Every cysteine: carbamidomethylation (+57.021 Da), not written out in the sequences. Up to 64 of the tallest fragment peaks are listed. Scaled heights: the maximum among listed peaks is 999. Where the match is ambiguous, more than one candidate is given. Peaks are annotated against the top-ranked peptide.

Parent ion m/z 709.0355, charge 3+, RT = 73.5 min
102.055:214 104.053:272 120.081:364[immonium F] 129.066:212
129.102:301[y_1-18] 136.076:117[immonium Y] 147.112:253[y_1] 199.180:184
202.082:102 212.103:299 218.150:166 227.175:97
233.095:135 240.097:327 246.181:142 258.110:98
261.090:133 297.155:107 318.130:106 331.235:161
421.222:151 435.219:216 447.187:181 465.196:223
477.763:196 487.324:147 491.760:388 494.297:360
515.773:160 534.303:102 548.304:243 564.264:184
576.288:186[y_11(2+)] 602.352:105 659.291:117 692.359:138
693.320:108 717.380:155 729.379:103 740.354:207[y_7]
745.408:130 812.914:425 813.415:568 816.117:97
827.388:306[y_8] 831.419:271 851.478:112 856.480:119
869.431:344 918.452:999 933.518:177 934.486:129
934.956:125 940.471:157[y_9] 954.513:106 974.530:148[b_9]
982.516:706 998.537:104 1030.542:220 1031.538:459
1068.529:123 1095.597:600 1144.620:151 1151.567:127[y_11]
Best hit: GKDVNTLVFPNLSSANSAYK 90%
Theoretical neutral mass: 2124.0851 Da
Precursor error: -0.2 ppm
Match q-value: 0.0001

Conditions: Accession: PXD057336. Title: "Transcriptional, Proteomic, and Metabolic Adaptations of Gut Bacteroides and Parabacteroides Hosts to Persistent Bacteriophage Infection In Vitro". Digestion protease: trypsin. Setup: Orbitrap Exploris 480, HCD.